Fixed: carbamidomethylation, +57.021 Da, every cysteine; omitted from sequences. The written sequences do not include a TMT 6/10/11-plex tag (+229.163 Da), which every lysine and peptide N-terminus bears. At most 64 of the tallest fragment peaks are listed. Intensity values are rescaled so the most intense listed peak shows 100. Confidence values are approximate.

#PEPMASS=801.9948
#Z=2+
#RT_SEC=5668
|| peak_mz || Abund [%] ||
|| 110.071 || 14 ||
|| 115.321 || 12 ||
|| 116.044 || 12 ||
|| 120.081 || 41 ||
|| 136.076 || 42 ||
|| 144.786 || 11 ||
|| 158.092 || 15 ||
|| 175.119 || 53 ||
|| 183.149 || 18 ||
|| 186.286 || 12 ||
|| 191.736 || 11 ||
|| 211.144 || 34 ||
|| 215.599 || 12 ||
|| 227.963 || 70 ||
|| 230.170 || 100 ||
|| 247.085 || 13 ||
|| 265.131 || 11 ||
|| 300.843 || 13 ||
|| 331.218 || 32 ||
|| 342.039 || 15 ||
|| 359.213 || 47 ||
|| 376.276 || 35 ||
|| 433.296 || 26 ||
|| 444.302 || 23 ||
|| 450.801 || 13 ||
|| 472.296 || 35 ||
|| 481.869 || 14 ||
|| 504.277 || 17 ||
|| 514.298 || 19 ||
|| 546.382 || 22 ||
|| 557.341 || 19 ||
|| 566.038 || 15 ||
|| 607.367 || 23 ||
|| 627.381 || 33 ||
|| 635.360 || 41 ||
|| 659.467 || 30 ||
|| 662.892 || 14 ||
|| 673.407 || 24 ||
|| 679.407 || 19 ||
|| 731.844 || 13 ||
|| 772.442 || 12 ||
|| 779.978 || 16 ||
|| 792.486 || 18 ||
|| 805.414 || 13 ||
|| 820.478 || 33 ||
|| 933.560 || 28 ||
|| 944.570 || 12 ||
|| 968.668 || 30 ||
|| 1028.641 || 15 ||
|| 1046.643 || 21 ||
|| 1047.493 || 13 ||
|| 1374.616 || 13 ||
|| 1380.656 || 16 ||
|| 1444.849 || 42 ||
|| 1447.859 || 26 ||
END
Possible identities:
#1 TLTQFLLPLATR 99%
Mods: only the fixed ones
Calculated monoisotopic mass: 1601.9708 Da
Explained intensity: 32%
Cleavages seen: 7 of 11
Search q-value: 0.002
Protein: Uncharacterized protein (Dmel\CG4554, Q9W246)
Position in protein: 1525-1536
Protein's organism: Drosophila melanogaster
Precursor neutral mass: 1601.975 Da
Order not shown by the fragments: T3-Q4, P8-T11
Annotated peaks: {"120.081": "F immonium", "158.092": "y1-NH3", "175.119": "y1", "230.170": "tag ion", "331.218": "b1", "444.302": "b2", "557.341": "y5", "673.407": "b4", "792.486": "a5", "820.478": "b5", "933.560": "b6", "1028.641": "b7-H2O", "1046.643": "b7"}

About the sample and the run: The sample originates from Drosophila melanogaster. Sample details: material: embryos; time: 18-24 h after egg laying; extract: anti-HA immunoprecipitation; mixed conditions: BRWD3-HA IP and Oregon-R control IP, 3 replicates each. Proteins were proteolysed with trypsin. Note that the data were acquired on Orbitrap Fusion with HCD fragmentation.